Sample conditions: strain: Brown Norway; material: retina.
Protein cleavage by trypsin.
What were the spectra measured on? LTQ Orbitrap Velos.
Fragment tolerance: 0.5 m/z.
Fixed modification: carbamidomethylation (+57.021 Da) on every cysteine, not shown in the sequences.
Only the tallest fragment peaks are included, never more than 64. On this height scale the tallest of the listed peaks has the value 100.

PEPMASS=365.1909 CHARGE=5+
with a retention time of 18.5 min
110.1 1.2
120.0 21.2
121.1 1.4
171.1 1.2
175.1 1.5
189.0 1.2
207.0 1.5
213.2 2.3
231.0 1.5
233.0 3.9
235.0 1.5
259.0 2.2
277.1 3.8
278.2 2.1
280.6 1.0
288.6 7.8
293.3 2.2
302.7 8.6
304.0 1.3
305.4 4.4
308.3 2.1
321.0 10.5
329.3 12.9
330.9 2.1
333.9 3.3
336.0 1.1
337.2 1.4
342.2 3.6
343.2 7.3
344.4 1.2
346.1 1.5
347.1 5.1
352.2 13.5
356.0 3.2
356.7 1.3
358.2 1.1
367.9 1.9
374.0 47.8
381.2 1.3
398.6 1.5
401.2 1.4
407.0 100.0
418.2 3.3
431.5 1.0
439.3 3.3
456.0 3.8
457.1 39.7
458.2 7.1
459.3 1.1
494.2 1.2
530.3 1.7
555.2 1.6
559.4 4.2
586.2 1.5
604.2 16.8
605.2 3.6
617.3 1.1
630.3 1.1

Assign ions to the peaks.
y3 418.2, y9^3+ 374.0, y10^3+ 407.0, b2 213.2, b3 342.2, b4 457.1, b5 604.2, b5^2+ 302.7, b6^2+ 352.2, immonium F 120.0, b4 isotope 458.2, b5 isotope 605.2

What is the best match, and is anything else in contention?
VLEDFVEIHGKHNER
Estimated confidence: firm